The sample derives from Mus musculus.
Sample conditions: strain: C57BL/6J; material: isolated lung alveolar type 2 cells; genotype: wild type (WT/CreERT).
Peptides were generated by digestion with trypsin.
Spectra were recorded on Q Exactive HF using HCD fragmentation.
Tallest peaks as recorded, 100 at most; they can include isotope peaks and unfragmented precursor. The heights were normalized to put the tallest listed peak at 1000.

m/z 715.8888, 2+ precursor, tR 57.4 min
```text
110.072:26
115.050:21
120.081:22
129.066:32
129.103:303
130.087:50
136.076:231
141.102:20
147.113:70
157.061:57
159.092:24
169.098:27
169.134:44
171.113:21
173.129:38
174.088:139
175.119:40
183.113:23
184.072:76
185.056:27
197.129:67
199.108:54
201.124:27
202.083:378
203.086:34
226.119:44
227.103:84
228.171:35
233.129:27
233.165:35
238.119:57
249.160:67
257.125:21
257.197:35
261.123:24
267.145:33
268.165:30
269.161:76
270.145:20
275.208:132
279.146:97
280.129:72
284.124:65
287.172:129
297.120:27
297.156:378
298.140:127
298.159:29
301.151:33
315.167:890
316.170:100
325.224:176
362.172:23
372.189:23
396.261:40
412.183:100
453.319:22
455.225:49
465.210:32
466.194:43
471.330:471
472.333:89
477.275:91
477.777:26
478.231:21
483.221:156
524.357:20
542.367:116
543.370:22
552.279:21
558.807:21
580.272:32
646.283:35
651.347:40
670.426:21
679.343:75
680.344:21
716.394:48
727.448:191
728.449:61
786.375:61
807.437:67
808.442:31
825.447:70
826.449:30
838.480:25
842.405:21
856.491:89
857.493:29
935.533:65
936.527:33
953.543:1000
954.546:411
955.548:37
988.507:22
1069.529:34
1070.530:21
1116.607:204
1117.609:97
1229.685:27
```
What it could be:
- NSLYPEGQAPVKK [confident]
Share of listed intensity explained: 82% | Residues whose order the peaks leave open: N1-S2, P10-V11
Peak identities: 129.10 y1-H2O | 130.09 y1-NH3 | 136.08 immonium Y | 141.10 AP-CO internal | 147.11 y1 | 169.10 AP internal | 169.13 PV-CO internal | 173.13 SL-CO internal | 174.09 a2 | 183.11 SL-H2O internal | 184.07 b2-H2O | 185.06 b2-NH3 | 197.13 PV internal | 199.11 PE-CO internal | 201.12 SL internal | 202.08 b2 | 203.09 b2 iso1 | 227.10 PE internal | 228.17 VK internal | 233.13 YP-CO internal | 257.13 GQA internal | 257.20 y2-H2O | 261.12 YP internal | 268.17 APV internal | 275.21 y2 | 284.12 PEG internal | 287.17 a3 | 297.16 b3-H2O | 298.14 b3-NH3 | 298.16 b3-H2O iso1 | 315.17 b3 | 316.17 b3 iso1 | 325.22 PVK internal | 396.26 APVK internal | 412.18 PEGQ internal | 453.32 y4-H2O | 471.33 y4 | 472.33 y4 iso1 | 477.28 y9++ | 477.78 y9++ iso1 | 478.23 b4 | 483.22 PEGQA internal | 542.37 y5 | 543.37 y5 iso1 | 558.81 y10++ | 580.27 PEGQAP internal | 670.43 y6 | 727.45 y7 | 728.45 y7 iso1 | 838.48 y8-H2O | 856.49 y8 | 857.49 y8 iso1 | 935.53 y9-H2O | 953.54 y9 | 954.55 y9 iso1 | 955.55 y9 iso2 | 1116.61 y10 | 1117.61 y10 iso1 | 1229.69 y11